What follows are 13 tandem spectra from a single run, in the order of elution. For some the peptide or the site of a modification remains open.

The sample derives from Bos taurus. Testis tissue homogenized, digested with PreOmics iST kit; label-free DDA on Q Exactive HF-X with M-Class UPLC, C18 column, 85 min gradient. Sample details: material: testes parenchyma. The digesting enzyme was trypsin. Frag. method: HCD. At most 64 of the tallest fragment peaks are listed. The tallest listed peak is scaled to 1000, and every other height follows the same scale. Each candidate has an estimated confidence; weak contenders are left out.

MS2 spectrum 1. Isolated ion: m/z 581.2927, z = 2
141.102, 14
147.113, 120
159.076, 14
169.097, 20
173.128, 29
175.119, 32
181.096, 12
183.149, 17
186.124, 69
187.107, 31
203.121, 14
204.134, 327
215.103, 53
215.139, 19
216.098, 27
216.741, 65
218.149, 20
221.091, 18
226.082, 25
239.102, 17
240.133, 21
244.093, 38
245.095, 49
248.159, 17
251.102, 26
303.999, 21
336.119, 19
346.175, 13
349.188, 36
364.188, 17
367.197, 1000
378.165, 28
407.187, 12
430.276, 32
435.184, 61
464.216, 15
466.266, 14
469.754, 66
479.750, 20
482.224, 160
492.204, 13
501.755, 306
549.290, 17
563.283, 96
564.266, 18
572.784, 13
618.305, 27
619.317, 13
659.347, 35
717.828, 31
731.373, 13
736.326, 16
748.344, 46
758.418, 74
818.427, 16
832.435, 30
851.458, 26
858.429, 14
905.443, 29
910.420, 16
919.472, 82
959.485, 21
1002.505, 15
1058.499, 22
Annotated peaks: y1 175.12, y4 430.28, y6 659.35, y7 758.42, y8 905.44, y9 1002.51, y9(2+) 501.76, b2 159.08, y9-64(2+) 469.75
Leading candidate: SAPM(ox)VNDGVVR selected as M+1
Certainty: highly likely, 85%

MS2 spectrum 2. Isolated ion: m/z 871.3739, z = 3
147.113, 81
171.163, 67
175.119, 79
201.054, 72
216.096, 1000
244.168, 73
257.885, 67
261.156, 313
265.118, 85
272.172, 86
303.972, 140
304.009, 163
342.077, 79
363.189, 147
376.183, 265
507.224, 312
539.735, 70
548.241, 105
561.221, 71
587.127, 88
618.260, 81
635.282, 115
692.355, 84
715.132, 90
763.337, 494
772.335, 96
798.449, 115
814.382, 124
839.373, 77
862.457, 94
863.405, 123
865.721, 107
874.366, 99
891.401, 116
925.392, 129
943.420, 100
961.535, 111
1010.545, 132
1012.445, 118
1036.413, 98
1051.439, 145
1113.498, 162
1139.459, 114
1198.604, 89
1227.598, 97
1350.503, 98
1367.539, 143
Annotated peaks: y1 147.11, y2 261.16, y3 376.18, y4 507.22, y5 635.28, y7 763.34, y8 891.40, y9 1051.44, y12 1367.54, b7 814.38, b8 943.42, y5-17 618.26, y8-17 874.37, y10-17(2+) 561.22, y12-17 1350.50, b9-18 1012.45, b10-18 1113.50, b14-17(2+) 772.34, a2 265.12
Leading candidate: EYPHSSLESTLDNSC(cam)QGAQMDNK selected as M+1
Certainty: almost certain, 99%

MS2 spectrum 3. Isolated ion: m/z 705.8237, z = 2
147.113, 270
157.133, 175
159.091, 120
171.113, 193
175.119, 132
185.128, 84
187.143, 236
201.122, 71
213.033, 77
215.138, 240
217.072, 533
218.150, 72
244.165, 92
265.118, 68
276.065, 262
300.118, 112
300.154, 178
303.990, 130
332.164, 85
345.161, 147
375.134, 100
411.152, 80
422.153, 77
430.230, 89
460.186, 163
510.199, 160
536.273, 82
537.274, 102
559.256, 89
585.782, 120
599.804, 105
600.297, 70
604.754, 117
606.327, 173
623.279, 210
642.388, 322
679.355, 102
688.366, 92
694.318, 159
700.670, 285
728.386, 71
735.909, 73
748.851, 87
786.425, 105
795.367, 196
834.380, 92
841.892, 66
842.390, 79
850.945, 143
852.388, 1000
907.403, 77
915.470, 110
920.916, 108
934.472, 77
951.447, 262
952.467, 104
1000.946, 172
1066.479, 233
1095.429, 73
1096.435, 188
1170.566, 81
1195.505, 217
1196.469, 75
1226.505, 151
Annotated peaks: no ion series assigned
Leading candidate: unknown

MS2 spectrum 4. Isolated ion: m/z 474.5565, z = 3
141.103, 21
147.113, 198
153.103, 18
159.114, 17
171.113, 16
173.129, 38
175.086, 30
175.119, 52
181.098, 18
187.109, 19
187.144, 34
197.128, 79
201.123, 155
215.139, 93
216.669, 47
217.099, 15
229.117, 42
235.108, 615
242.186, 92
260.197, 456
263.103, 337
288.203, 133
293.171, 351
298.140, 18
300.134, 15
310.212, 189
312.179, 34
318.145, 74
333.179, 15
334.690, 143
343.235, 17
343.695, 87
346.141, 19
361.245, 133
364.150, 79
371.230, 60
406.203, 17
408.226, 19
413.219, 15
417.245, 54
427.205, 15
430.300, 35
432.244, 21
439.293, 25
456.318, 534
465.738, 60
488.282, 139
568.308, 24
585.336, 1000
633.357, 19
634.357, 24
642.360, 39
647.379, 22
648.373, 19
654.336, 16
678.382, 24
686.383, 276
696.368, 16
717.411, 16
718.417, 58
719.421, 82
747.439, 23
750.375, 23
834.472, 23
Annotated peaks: no ion series assigned
Leading candidate: no confident match

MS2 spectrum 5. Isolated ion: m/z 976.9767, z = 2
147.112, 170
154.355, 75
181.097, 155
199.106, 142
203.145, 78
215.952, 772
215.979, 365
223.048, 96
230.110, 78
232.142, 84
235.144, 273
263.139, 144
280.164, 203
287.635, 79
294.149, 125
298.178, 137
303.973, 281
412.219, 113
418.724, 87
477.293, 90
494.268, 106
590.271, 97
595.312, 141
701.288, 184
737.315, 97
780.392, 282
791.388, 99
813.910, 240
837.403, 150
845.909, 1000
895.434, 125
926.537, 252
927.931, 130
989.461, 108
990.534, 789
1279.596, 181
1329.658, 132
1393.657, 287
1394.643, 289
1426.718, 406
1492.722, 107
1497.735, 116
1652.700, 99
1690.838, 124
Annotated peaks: y1 147.11, y2 294.15, y4 494.27, y5 595.31, y7 780.39, y9 990.53, y11 1279.60, y12 1393.66, y13 1492.72, y15 1690.84, y15(2+) 845.91, b2 263.14, y9-64 926.54, y15-64(2+) 813.91, y15-17(2+) 837.40, a2 235.14, internal-PT-18 181.10, internal-PT 199.11, internal-PTV-18 280.16, internal-PTV 298.18, internal-PTVN 412.22
Leading candidate: VYPTVNC(cam)Q(deam)PLGQTSLM(ox)K
Certainty: highly likely, 90%
Close rivals: VYPTVN(deam)C(cam)QPLGQTSLM(ox)K - less likely, 10%
Localization is not certain.

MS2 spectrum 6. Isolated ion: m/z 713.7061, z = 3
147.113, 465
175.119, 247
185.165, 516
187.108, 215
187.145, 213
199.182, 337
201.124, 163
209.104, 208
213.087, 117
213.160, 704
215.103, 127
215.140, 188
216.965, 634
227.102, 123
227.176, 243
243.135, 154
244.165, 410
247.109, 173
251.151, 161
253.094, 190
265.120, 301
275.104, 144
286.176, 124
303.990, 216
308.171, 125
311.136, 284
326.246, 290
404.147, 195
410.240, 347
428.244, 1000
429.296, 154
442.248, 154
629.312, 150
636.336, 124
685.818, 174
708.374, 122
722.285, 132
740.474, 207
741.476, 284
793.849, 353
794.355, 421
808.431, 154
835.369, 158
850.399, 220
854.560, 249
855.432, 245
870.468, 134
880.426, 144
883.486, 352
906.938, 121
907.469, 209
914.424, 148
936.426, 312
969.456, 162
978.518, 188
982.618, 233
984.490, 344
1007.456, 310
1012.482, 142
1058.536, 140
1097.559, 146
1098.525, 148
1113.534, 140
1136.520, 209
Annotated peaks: y1 147.11, y9 1012.48, y10 1113.53, y13(2+) 685.82, y15(2+) 793.85, y16(2+) 850.40, y17(2+) 906.94, b2 213.16, b3 326.25, y2-17 201.12, y8-17 880.43, a2 185.17, y15(2+)+i 794.36
Leading candidate: VLIIITDGEATDEHNIDAAK selected as M+1
Certainty: highly likely, 90%

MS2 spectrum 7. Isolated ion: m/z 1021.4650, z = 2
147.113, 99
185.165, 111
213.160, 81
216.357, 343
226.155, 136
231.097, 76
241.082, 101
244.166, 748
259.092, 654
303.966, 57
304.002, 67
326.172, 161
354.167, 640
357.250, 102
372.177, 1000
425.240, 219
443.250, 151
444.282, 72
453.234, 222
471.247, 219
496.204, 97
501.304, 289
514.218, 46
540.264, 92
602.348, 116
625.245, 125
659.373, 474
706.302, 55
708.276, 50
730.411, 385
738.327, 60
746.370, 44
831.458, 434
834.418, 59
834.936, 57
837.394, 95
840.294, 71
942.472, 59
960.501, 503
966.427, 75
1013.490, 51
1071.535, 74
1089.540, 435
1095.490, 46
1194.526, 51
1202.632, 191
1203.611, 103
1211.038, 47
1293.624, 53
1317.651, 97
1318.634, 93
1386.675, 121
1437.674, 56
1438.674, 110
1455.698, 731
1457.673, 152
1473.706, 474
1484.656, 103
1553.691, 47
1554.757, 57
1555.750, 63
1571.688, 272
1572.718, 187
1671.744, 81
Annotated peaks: y1 147.11, y2 244.17, y3 357.25, y4 444.28, y5 501.30, y6 602.35, y7 659.37, y8 730.41, y9 831.46, y10 960.50, y11 1089.54, y12 1202.63, y13 1317.65, y14 1484.66, y15 1571.69, b2 259.09, b3 372.18, b4 471.25, y2-18 226.16, y11-18 1071.54, y14-98 1386.68, y15-98 1473.71, b2-18 241.08, b3-18 354.17, b4-18 453.23, b5-18 540.26, a2 231.10, a4 443.25, internal-LV-28 185.17, internal-LV 213.16
Leading candidate: EELVSS(ph)DLEETAGTGSLPK
Certainty: highly likely, 95%

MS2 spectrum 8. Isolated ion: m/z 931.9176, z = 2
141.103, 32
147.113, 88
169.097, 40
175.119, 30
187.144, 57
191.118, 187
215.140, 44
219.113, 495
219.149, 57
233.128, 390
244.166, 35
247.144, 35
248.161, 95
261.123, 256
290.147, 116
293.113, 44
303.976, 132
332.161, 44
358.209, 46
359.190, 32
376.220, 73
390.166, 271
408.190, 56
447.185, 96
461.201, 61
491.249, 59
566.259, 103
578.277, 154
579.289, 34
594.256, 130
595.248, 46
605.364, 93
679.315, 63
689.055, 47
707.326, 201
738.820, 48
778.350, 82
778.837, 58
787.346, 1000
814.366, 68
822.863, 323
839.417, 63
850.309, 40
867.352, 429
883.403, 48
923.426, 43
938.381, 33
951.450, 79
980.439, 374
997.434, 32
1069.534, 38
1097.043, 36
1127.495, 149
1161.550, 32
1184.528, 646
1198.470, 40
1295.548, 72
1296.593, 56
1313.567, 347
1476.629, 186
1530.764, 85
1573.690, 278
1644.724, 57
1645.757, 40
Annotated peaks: y1 147.11, y2 248.16, y3 376.22, y4 491.25, y5 578.28, y6 707.33, y7 867.35, y8 980.44, y9 1127.50, y10 1184.53, y11 1313.57, y12 1476.63, y12(2+) 738.82, y13 1573.69, y13(2+) 787.35, y14 1644.72, y14(2+) 822.86, b2 219.11, b3 290.15, b6 679.32, b8 883.40, y3-18 358.21, y3-17 359.19, y11-18 1295.55, y13-18(2+) 778.35, y13-17(2+) 778.84, a2 191.12, internal-AP-28 141.10, internal-AP 169.10, internal-PY-28 233.13, internal-PY 261.12, internal-YE 293.11, internal-APY 332.16, internal-PYE 390.17, internal-PYEG 447.19, internal-APYE 461.20, internal-PYEGF 594.26
Leading candidate: FAAPYEGFIC(cam)ESDQTK
Certainty: almost certain, 99%

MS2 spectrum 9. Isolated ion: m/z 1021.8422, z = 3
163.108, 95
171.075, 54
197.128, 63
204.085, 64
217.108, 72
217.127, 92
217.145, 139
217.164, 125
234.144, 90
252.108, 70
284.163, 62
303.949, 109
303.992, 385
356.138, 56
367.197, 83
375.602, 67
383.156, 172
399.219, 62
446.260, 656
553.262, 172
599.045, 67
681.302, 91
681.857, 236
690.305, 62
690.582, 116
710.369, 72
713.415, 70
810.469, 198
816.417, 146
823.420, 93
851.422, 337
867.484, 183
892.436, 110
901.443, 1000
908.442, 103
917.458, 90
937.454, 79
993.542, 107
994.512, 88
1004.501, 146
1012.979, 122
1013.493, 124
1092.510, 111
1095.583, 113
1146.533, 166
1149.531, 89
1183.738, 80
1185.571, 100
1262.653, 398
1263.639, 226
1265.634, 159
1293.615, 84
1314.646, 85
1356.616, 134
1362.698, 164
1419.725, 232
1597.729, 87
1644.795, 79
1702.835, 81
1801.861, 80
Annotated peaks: y7 713.42, y8 810.47, y9 867.48, y11 1095.58, y13 1265.63, y14 1362.70, y14(2+) 681.86, y15 1419.73, y15(2+) 710.37, y17(2+) 816.42, y19 1801.86, y19(2+) 901.44, b3 284.16, b9 851.42, b10 908.44, b14 1262.65, b18 1644.80, y19-18(2+) 892.44, y22-18(2+) 1012.98, y22-17(2+) 1013.49, b11-17 1004.50, internal-P(ox)G 171.08, internal-PV 197.13, internal-P(ox)GPV 367.20, internal-P(ox)GPD 383.16, internal-P(ox)GPVGE 553.26
Leading candidate: GIP(ox)GPVGEQGLP(ox)GAP(ox)GPDGPP(ox)GPMGPP(ox)GLP(ox)GLK
Certainty: less likely, 35%

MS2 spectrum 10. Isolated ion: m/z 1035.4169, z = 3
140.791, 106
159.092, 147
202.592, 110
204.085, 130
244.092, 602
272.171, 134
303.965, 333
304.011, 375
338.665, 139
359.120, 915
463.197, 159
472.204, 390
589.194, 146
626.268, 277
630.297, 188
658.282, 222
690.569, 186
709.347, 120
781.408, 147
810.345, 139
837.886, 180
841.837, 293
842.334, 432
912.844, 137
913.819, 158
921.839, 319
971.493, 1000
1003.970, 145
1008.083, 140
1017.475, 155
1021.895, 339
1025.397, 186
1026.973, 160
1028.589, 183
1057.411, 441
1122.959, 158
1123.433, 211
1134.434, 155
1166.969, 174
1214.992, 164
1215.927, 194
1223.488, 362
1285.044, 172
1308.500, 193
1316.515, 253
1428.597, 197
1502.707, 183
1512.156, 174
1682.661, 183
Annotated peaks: y5 626.27, y8 1025.40, y14 1682.66, y14(2+) 841.84, y15(2+) 921.84, y17(2+) 1021.90, y18(2+) 1057.41, y19(2+) 1122.96, y21(2+) 1223.49, y22(2+) 1316.52, b2 244.09, b3 359.12, b4 472.20, b5 658.28, y3-18(2+) 202.59, y15-18(2+) 912.84, b7-17 842.33, imm. W 159.09
Leading candidate: NEDLWNSMASIC(cam)PTDDTQHM(ox)DGFC(cam)SR selected as M+1
Certainty: highly likely, 90%

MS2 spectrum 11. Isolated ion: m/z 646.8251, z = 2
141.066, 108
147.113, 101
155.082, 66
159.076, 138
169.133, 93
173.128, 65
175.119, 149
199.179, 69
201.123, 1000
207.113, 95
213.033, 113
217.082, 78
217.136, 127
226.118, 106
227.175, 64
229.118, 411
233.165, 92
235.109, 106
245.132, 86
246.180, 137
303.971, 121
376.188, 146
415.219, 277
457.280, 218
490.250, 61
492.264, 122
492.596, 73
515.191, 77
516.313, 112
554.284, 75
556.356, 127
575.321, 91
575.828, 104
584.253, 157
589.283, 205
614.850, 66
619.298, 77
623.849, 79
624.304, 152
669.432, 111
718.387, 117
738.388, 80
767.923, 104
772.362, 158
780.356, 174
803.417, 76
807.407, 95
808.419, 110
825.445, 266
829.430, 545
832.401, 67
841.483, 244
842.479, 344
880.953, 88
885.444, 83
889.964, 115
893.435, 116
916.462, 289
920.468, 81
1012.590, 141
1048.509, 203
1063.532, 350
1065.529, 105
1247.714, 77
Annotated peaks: y1 147.11, y2 246.18, y4 490.25, y5 619.30, y7 829.43, y7(2+) 415.22, y8 916.46, y9 1063.53, b2 229.12, b3 376.19, a2 201.12, internal-PLEED 584.25
Leading candidate: DIFSPLEEDVK selected as M+1
Certainty: almost certain, 99%

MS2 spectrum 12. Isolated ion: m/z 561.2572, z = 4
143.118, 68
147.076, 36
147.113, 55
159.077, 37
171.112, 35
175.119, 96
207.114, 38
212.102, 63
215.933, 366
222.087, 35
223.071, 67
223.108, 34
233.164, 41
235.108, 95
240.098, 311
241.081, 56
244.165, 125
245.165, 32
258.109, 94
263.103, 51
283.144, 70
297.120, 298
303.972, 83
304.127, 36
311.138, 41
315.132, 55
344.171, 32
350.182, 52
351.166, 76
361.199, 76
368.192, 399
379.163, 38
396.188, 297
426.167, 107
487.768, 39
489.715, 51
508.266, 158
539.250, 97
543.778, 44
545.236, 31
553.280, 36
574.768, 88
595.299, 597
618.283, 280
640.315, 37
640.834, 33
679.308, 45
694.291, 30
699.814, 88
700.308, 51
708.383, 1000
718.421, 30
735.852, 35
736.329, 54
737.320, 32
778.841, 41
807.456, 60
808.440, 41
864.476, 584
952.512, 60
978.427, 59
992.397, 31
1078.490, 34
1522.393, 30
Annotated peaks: y1 147.11, y2 244.17, y8 978.43, y8(2+) 489.72, y9(2+) 539.25, y10(2+) 574.77, y11(2+) 618.28, y12(2+) 699.81, b2 311.14, b3 426.17, a2 283.14
Leading candidate: YFDFLSAYSAVN(deam)QGHC(cam)HPK
Certainty: less likely, 25%
Close rivals: YFDFLSAYSAVNQ(deam)GHC(cam)HPK - less likely, 10%
Localization is not certain.

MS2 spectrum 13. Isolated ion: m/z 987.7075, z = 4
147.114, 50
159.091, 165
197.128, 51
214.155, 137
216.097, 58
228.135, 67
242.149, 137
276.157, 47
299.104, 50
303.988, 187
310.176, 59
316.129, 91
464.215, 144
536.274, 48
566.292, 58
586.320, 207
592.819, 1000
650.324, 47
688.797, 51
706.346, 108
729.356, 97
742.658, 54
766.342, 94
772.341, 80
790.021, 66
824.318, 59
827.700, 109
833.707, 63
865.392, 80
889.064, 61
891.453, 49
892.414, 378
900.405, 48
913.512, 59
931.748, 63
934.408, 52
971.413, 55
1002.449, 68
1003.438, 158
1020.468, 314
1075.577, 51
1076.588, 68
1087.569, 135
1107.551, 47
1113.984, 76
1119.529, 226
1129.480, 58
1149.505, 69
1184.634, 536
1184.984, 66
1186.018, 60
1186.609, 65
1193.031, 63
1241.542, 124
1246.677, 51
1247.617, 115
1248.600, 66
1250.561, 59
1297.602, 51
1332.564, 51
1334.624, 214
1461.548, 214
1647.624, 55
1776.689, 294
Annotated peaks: y1 147.11, y2 276.16, y4 464.22, y6 706.35, y8 892.41, y9 1020.47, y10 1119.53, y11 1247.62, y12 1334.62, b2 242.15, b21(2+) 1193.03, b22(3+) 833.71, b24(3+) 900.41, y9-18 1002.45, y9-17 1003.44, b5-17 566.29, b6-17 729.36, b22-17(2+) 1241.54, b23-18(2+) 1297.60, a2 214.16
Leading candidate: QILNNYPAEFSHEHMSTDQAANLSQVQGEIEGMEK selected as M+2
Certainty: more likely than not, 80%